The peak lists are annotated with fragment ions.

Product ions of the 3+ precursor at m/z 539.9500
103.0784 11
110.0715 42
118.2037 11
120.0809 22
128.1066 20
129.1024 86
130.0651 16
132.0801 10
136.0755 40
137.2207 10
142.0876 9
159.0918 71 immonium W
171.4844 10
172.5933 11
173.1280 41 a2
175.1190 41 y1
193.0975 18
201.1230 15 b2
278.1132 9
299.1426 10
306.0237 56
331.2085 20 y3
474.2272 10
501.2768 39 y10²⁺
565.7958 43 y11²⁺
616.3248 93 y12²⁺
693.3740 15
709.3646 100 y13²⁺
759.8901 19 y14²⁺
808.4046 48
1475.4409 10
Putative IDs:
1. VTWTEAAGSIRDGVR - high
Modified residues: none; Molecular formula: C69H112N22O23; Error: +0.7 ppm; Share of listed intensity explained: 50%; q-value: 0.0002; Protein: Quinone oxidoreductase-like protein 1 (CRYZL1, O95825); Position in protein: 117-131; Species: Homo sapiens; Order not shown by the fragments: A6-D12, G13-V14

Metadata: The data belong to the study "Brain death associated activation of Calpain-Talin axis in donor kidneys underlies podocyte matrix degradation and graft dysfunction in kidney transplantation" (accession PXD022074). Sample: Homo sapiens. Sample details: run type: fraction series; material: kidney cortex biopsy, pooled; fraction: gel slice 15. The proteins were cleaved with trypsin. MS used: Q Exactive HF.